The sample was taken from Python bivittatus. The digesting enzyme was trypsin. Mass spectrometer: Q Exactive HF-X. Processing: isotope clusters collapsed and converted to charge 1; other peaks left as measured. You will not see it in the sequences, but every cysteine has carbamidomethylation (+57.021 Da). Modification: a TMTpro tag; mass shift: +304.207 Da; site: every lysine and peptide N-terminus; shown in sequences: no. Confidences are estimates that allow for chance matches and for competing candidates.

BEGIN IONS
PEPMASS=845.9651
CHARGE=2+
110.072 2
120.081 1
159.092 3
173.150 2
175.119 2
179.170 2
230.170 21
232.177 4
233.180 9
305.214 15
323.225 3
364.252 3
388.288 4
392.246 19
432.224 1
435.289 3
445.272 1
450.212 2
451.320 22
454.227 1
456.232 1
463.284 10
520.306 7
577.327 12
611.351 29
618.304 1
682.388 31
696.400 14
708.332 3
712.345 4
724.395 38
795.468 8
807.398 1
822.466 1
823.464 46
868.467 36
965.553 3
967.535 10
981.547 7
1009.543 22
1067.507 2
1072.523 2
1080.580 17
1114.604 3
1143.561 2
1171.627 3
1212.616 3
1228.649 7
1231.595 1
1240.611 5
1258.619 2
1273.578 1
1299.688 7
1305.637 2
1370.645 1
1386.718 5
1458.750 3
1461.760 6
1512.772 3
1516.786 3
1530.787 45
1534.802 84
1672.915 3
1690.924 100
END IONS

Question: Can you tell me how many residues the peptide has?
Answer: 10 residues long.

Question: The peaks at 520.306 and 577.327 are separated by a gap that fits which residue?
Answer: The gap is 57.021, which matches glycine (G), residue mass 57.021.

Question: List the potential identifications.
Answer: SAGGFVWACK, firm, 99%

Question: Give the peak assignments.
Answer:
ion	m/z
immonium F	120.081
immonium W	159.092
tag ion	305.214
a1	364.252
b1	392.246
a2	435.289
b2-H2O	445.272
y1	451.320
b2	463.284
b3	520.306
b4	577.327
y2	611.351
y3	682.388
a5	696.400
b5	724.395
a6	795.468
b6	823.464
y4	868.467
y5	967.535
a7	981.547
b7	1009.543
b8	1080.580
y6	1114.604
y7	1171.627
a9	1212.616
y8	1228.649
b9	1240.611
y9	1299.688
precursor	1690.924

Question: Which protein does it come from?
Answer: Isocitrate dehydrogenase [NADP] (IDH2, A0A9F2R1W4), residues 248 to 257.

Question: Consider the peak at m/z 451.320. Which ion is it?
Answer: At m/z 451.320: y1, corresponding to the last residue (K), charge 1+.

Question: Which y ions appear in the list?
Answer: y1, y2, y3, y4, y5, y6, y7, y8 and y9.